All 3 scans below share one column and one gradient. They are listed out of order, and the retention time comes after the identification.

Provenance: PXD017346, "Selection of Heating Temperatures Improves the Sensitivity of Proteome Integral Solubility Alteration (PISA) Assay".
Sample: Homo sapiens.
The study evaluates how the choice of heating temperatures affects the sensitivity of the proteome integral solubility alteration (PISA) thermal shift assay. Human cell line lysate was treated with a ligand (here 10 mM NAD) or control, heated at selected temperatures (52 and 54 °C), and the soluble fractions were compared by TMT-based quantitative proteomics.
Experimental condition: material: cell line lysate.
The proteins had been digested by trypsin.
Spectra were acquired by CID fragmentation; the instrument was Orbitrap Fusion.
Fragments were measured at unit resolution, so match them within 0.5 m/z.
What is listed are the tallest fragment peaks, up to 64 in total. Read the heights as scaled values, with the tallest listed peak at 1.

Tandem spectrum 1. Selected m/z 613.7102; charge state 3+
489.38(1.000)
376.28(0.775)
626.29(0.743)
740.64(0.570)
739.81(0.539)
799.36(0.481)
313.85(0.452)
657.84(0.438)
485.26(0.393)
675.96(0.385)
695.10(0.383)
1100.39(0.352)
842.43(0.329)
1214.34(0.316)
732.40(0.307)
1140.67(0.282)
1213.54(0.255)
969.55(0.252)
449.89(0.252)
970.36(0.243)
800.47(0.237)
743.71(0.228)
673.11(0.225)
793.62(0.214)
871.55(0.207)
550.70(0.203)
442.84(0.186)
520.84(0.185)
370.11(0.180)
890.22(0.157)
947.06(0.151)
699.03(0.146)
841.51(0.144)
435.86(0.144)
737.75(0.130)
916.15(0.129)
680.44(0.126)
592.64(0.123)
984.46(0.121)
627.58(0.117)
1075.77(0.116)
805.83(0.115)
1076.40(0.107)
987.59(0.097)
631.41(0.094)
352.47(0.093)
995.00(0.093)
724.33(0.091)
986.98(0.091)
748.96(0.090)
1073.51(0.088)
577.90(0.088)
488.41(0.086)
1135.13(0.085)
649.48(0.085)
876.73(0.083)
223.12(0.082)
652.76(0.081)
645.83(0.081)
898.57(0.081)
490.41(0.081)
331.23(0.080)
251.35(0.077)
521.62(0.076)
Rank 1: [+229.1629]-VILEDVAMLHIK[+229.1629]
Confidence: 99%
Matched peaks: 489.38 y2, 376.28 y1, 626.29 y3, 799.36 b5, 313.85 y3++, 485.26 b7++, 675.96 b10++, 1100.39 b8, 732.40 b11++, 1213.54 b9, 969.55 b7, 449.89 b6++, 800.47 b5 isotope, 550.70 b8++, 520.84 y7++, 435.86 y5++, 898.57 b6, 490.41 y2 isotope
RT: 51.9 min

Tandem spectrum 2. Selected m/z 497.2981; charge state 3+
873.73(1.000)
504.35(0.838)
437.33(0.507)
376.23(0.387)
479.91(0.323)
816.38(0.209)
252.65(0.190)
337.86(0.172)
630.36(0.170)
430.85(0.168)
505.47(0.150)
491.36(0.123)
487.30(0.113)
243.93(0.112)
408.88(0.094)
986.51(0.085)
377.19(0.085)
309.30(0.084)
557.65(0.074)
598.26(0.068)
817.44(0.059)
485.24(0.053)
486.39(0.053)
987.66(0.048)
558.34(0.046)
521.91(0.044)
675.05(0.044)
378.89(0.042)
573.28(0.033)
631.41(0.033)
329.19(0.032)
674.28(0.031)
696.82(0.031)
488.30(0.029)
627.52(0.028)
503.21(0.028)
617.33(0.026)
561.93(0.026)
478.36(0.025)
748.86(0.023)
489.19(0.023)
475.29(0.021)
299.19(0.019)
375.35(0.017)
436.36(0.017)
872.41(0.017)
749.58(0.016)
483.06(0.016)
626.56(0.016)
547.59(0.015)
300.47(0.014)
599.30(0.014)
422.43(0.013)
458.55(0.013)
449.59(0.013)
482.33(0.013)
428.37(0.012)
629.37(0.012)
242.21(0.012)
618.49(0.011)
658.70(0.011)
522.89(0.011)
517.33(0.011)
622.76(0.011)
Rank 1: [+229.1629]-ADTLWGIQK[+229.1629]
Confidence: 99%
Matched peaks: 504.35 y2, 437.33 b6++, 376.23 y1, 816.38 b5, 252.65 y2++, 337.86 y4++, 630.36 b4, 430.85 y5++, 505.47 y2 isotope, 491.36 parent-H2O+++, 487.30 y6++ or y2-NH3, 408.88 b5++, 986.51 b7, 377.19 y1 isotope, 309.30 y3++, 817.44 b5 isotope, 987.66 b7 isotope, 631.41 b4 isotope, 674.28 y4, 617.33 y3, 618.49 y3 isotope
RT: 26.2 min

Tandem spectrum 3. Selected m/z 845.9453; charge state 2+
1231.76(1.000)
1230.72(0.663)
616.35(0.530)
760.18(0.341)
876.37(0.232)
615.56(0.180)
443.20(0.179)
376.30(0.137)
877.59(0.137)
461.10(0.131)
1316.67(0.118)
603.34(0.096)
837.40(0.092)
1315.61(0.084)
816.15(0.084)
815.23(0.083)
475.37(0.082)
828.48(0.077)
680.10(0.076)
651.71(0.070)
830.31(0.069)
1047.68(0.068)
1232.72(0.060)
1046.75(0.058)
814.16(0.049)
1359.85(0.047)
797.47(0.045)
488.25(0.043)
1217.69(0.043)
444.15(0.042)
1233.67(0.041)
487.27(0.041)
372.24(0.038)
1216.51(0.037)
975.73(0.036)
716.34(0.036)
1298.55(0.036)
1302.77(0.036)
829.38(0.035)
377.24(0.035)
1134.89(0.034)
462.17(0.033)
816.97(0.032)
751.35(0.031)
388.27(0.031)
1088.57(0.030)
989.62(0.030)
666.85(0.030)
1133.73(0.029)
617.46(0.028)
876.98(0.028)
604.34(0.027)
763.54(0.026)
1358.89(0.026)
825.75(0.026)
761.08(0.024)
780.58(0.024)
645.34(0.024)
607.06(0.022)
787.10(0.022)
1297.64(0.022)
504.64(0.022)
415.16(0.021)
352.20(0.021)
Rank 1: TAC[+57.0215]GAPSGIC[+57.0215]LQVK[+229.1629]
Confidence: 99%
Matched peaks: 1230.72 y9, 616.35 y9++, 760.18 y12++, 876.37 y5, 443.20 b5-H2O, 376.30 y1, 461.10 b5, 603.34 y3, 1315.61 b13, 815.23 b9, 475.37 y2, 1046.75 y7, 797.47 b9-H2O, 444.15 b5-H2O isotope, 372.24 b4-H2O, 1216.51 b12, 716.34 y4, 1298.55 b13-NH3, 377.24 y1 isotope, 462.17 b5 isotope, 1088.57 b11, 989.62 y6, 1133.73 y8, 604.34 y3 isotope, 1358.89 y11, 645.34 b7, 1297.64 b13-H2O
RT: 16.1 min